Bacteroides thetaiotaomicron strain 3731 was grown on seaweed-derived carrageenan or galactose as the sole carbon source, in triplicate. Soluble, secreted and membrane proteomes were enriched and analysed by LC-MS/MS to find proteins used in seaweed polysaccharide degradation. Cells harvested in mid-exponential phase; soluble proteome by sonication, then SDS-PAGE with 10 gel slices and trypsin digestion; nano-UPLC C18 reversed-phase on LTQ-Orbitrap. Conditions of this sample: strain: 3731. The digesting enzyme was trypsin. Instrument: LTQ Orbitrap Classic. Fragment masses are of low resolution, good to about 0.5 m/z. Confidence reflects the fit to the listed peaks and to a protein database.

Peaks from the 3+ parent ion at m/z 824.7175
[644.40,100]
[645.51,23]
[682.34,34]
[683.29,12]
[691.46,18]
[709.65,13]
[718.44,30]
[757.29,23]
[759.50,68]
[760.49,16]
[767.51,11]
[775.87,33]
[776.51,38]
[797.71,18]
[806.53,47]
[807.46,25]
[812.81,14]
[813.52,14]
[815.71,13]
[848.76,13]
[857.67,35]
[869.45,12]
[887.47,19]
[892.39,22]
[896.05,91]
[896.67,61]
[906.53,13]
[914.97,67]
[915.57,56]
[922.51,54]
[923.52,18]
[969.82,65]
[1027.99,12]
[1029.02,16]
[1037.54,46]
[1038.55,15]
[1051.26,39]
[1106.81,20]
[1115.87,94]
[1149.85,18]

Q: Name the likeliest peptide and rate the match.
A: IEEYFPVKDENADYDPMLQR [99%]

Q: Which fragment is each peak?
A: 644.40 (y5), 759.50 (y6 +D), 922.51 (y7 +Y), 1037.54 (y8 +D), 896.05 (y15²⁺), 969.82 (y16²⁺ +F), 1051.26 (y17²⁺ +Y), 1115.87 (y18²⁺ +E), 682.34 (b5), 718.44 (b12²⁺), 775.87 (b13²⁺ +D), 857.67 (b14²⁺ +Y), 914.97 (b15²⁺ +D), 1029.02 (b17²⁺ +PM), 1149.85 (b19²⁺ +LQ), 645.51 (y5 iso1), 683.29 (b5 iso1), 760.49 (y6 iso1), 923.52 (y7 iso1), 1038.55 (y8 iso1)

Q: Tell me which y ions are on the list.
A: y5, y6, y7, y8, y15, y16, y17 and y18.